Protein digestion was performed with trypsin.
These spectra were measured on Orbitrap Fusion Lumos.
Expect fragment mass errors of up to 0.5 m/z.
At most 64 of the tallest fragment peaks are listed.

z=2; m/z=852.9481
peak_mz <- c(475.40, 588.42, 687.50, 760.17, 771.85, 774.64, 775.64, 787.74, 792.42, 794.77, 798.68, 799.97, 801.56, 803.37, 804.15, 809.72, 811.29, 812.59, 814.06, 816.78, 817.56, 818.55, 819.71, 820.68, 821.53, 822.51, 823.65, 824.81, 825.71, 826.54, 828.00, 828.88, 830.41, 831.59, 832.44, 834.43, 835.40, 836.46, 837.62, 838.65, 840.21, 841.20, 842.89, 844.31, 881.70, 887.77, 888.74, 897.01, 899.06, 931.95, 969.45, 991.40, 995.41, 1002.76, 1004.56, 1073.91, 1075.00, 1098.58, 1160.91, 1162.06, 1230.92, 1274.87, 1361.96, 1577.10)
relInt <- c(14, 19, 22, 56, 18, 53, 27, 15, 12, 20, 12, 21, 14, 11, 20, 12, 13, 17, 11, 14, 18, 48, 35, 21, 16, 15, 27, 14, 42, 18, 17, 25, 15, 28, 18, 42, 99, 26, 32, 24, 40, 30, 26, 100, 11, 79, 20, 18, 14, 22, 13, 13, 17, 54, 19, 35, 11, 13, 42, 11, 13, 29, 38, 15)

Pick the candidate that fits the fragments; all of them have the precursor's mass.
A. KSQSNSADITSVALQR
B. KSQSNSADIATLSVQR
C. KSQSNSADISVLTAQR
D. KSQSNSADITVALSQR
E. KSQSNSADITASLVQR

KSQSNSADISVLTAQR, listed as C. Number of matched b and y ions: 10 for A, 10 for B, 14 for C, 10 for D and 10 for E.

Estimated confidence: 99%
Identified fragments:
475.40  y4
588.42  y5
687.50  y6
774.64  y7
775.64  y7 iso1
801.56  b8-17
818.55  b8
844.31  prec-18^2
887.77  y8
888.74  y8 iso1
1002.76  y9
1073.91  y10
1075.00  y10 iso1
1160.91  y11
1162.06  y11 iso1
1230.92  b12
1274.87  y12
1361.96  y13
1577.10  y15